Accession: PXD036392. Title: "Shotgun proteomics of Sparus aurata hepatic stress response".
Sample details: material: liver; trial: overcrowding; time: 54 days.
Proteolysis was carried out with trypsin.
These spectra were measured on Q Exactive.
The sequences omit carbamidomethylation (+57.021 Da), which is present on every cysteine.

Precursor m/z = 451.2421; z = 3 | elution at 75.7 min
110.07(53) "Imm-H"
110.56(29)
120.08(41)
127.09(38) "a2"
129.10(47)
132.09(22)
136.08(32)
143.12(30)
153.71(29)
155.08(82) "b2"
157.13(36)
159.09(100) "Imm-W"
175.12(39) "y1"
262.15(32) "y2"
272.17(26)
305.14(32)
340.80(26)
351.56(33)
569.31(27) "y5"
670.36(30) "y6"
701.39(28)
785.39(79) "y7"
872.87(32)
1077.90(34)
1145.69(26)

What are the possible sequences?
PGLWIDTGIHSR (near certain, 99%)

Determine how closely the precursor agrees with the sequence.
The computed m/z is 451.2421; the error is therefore 0.0 ppm.

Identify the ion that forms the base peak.
m/z: 159.09 | Ion: Imm-W | Description: the immonium ion of tryptophan

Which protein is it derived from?
Carboxypeptidase A1 (CPA1, A0A671V027), residues 206 to 217.